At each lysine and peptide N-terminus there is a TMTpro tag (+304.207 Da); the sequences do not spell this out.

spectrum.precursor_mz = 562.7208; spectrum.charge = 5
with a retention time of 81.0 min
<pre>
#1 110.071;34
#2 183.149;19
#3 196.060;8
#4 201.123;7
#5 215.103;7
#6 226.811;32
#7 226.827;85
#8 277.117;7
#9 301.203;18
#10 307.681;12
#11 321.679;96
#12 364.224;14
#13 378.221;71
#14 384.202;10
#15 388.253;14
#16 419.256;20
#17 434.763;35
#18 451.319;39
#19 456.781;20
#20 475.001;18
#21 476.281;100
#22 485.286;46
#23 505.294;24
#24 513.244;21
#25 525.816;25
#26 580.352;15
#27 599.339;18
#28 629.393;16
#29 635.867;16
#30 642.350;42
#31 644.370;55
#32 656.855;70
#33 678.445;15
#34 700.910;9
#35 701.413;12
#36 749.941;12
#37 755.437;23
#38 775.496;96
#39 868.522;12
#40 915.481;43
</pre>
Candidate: EAHIITVEDPIEFVHPNLK (confidence 0.99)
PTMs: only the fixed ones
Formula: C117[13C]14H207N27[15N]4O36
Calculated monoisotopic mass: 2808.5671 Da
Precursor error: +0.2 ppm
Explained intensity: 73%
Bonds covered: 13 of 18
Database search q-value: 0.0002
From protein: Twitching motility protein (pilT, Q6MGS0)
Protein positions: 153-171
Species: Bdellovibrio bacteriovorus
Order not fixed by the main ion series: E1-A2, V7-E8, E12-V14, N17-L18
Marked peaks: 110.07 Imm-H, 201.12 int TV, 277.12 int EF, 321.68 b(3)(2+), 378.22 b(4)(2+), 384.20 int FVH, 388.25 y(4)(2+), 434.76 b(5)(2+), 451.32 y(1), 456.78 y(5)(2+), 476.28 b(6)-H2O(2+), 485.29 b(6)(2+), 505.29 b(2), 513.24 int EFVH, 525.82 b(7)-H2O(2+), 599.34 b(8)(2+), 642.35 b(3), 644.37 y(8)(2+), 656.86 b(9)(2+), 678.45 y(3), 700.91 y(9)(2+), 701.41 y(9)(2+)+i, 755.44 b(4), 775.50 y(4), 868.52 b(5)

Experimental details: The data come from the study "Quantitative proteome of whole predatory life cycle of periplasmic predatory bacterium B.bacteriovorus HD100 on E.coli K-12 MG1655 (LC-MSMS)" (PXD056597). Taxonomy: Bdellovibrio bacteriovorus HD100. The sample: strain: HD100 and K-12 MG1655; material: cell pellet; genotype: wild type; medium: Ca/HEPES buffer. The proteins were cleaved with trypsin. Run on Orbitrap Fusion Lumos.